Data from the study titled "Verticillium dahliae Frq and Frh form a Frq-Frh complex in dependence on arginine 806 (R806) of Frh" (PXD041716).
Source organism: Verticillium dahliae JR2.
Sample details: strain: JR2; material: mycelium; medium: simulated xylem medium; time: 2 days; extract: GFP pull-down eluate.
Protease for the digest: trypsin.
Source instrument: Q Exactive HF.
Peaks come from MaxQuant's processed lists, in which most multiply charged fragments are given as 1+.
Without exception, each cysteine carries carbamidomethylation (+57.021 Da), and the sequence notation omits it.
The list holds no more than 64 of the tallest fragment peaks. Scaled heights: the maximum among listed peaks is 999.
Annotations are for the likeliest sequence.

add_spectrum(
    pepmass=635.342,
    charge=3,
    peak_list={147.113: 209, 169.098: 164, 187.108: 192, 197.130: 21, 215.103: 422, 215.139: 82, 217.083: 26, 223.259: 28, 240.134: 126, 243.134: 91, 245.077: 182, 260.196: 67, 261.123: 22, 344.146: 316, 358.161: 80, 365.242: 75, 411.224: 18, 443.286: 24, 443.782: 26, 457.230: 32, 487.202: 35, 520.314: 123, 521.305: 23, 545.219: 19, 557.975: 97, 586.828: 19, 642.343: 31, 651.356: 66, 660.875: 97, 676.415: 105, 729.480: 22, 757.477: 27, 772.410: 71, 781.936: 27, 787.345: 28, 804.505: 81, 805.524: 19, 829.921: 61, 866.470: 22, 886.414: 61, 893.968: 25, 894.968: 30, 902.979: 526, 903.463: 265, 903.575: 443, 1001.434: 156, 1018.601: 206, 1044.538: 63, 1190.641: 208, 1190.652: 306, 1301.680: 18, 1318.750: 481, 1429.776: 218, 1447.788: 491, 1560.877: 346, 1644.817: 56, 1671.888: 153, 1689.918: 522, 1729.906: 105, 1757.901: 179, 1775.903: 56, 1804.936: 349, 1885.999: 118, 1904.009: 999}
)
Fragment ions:
mz,ion
147.113,y1
260.196,y2
520.314,y4
676.415,y5
804.505,y6
903.575,y7
1018.601,y8
1190.652,y10
1318.750,y11
1447.788,y12
1560.877,y13
1689.918,y14
1804.936,y15
902.979,y15(2+)
215.103,b2
344.146,b3
457.230,b4
886.414,b8
1001.434,b9
1644.817,b14
1757.901,b15
443.782,y7-NH3(2+)
586.828,y10-H2O(2+)
651.356,y11-NH3(2+)
1429.776,y12-H2O
1671.888,y14-H2O
893.968,y15-H2O(2+)
187.108,a2
1729.906,a15
1904.009,precursor
215.139,internal EL-CO
217.083,internal DE-CO
243.134,internal EL
245.077,internal DE
261.123,internal PY
358.161,internal DEL
487.202,internal DELE
Putative peptide: VDELEKGDDVKRPYIK
Assignment confidence: high
Formula: C84H138N22O28 | Intensity explained: 82% | Bond coverage: 13 of 15 | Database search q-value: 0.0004 | Observed mass: 1903.004 Da